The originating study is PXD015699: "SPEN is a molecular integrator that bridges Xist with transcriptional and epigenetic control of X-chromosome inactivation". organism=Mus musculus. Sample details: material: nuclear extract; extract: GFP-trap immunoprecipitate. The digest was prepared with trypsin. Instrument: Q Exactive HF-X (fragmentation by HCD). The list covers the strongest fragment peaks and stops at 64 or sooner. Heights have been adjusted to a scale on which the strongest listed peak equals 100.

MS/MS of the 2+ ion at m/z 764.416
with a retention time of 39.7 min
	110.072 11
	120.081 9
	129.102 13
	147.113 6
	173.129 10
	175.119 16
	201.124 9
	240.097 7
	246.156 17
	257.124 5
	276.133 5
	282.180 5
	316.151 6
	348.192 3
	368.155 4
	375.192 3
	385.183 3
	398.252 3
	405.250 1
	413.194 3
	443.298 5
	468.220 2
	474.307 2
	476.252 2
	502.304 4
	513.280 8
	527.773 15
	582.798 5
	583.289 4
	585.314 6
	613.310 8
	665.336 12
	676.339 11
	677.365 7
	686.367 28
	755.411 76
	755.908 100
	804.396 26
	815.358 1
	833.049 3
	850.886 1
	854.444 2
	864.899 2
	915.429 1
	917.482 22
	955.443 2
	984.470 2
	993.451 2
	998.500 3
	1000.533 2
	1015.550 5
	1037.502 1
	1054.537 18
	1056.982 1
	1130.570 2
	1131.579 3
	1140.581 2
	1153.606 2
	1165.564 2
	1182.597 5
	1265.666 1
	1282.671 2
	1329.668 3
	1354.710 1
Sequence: QLRDELRLEEAR
Confidence in the match: 0.99
Calculated monoisotopic mass: 1526.8165 Da
Intensity explained: 44%
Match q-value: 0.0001
From protein: Transcriptional repressor p66-beta (Gatad2b, Q8VHR5)
Position in protein: 169-180
Ion assignments:
	110.072 11 unassigned
	120.081 9 unassigned
	129.102 13 unassigned
	147.113 6 unassigned
	173.129 10 unassigned
	175.119 16 y1
	201.124 9 unassigned
	240.097 7 unassigned
	246.156 17 y2
	257.124 5 unassigned
	276.133 5 unassigned
	282.180 5 unassigned
	316.151 6 unassigned
	348.192 3 unassigned
	368.155 4 unassigned
	375.192 3 y3
	385.183 3 unassigned
	398.252 3 b3
	405.250 1 unassigned
	413.194 3 unassigned
	443.298 5 unassigned
	468.220 2 unassigned
	474.307 2 unassigned
	476.252 2 unassigned
	502.304 4 unassigned
	513.280 8 b4
	527.773 15 unassigned
	582.798 5 unassigned
	583.289 4 unassigned
	585.314 6 unassigned
	613.310 8 unassigned
	665.336 12 unassigned
	676.339 11 unassigned
	677.365 7 b11^2+
	686.367 28 unassigned
	755.411 76 b6
	755.908 100 precursor-NH3^2+
	804.396 26 unassigned
	815.358 1 unassigned
	833.049 3 unassigned
	850.886 1 unassigned
	854.444 2 unassigned
	864.899 2 unassigned
	915.429 1 unassigned
	917.482 22 unassigned
	955.443 2 unassigned
	984.470 2 unassigned
	993.451 2 unassigned
	998.500 3 unassigned
	1000.533 2 unassigned
	1015.550 5 y8
	1037.502 1 unassigned
	1054.537 18 unassigned
	1056.982 1 unassigned
	1130.570 2 y9
	1131.579 3 y9 iso1
	1140.581 2 unassigned
	1153.606 2 unassigned
	1165.564 2 unassigned
	1182.597 5 unassigned
	1265.666 1 b10-NH3
	1282.671 2 b10
	1329.668 3 unassigned
	1354.710 1 unassigned
Looks chimeric with: SIFQHIQSAQSQR (2+, m/z 765.39): b2 201.124, b3 348.192, b4 476.252, b5 613.310, y6 676.339, y7 804.396, y8 917.482, y9 1054.537, b10 1140.581, y10 1182.597, y11 1329.668